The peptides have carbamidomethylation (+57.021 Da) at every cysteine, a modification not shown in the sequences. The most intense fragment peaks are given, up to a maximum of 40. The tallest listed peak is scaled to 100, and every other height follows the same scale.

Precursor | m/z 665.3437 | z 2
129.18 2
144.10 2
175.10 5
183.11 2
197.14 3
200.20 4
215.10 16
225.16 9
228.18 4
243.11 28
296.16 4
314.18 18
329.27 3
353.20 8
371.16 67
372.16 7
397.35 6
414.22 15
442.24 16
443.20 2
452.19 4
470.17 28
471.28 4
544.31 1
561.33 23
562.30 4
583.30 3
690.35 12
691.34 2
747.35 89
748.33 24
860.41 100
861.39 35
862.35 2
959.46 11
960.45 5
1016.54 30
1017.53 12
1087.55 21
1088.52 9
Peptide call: [+42.0106]-AEAGVLGEFPAAR (70%)
Observed mass: 1328.673 Da
Identified fragments: 175.10 y1, 215.10 a2, 225.16 b2-H2O, 228.18 y2-H2O, 243.11 b2, 296.16 b3-H2O, 314.18 b3, 353.20 b4-H2O, 371.16 b4, 372.16 b4 isotope, 397.35 y4-NH3, 414.22 y4, 442.24 a5, 452.19 b5-H2O, 470.17 b5, 544.31 y5-NH3, 561.33 y5, 562.30 y5 isotope, 583.30 b6, 690.35 y6, 691.34 y6 isotope, 747.35 y7, 748.33 y7 isotope, 860.41 y8, 861.39 y8 isotope, 959.46 y9, 960.45 y9 isotope, 1016.54 y10, 1017.53 y10 isotope, 1087.55 y11, 1088.52 y11 isotope

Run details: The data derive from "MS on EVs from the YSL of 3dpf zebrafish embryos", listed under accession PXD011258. The sample was sourced from Danio rerio. The sample: material: extracellular vesicles. Protease: trypsin. The instrument in this experiment was LTQ Orbitrap; ions were fragmented by HCD. Low-resolution MS/MS; allow 0.5 m/z on fragment masses.